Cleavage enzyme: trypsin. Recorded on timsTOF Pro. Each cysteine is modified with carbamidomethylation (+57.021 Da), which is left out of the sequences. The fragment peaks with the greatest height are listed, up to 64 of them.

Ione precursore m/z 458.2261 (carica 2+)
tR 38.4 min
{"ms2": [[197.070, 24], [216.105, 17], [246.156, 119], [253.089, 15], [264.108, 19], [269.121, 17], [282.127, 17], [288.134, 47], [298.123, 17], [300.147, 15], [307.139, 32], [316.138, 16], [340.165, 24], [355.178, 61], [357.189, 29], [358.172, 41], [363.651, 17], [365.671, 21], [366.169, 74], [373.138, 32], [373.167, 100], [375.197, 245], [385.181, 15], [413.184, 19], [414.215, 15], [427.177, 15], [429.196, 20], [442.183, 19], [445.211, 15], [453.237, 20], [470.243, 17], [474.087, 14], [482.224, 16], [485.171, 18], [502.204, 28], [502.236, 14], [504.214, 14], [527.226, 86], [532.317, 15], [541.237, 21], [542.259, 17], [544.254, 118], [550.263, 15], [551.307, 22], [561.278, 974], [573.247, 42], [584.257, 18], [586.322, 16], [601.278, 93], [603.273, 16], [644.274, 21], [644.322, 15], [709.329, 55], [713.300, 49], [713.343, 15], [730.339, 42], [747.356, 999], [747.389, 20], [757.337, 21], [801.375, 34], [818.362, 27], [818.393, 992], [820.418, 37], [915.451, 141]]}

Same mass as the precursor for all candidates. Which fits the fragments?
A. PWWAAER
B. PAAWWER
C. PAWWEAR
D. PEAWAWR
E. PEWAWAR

Option C. The b and y ion matches total 2 for A, 2 for B, 6 for C, 1 for D and 3 for E.

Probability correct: 99%
Matched peaks: 747.36: y5, 818.39: y6, 561.28: y4, 375.20: y3, 915.45: prec, 246.16: y2, 544.25: y4-NH3, 373.17: int(WW), 355.18: b3, 573.25: int(AWWE), 358.17: y3-NH3, 357.19: y3-H2O, 502.20: int(WWE), 365.67: y5-NH3++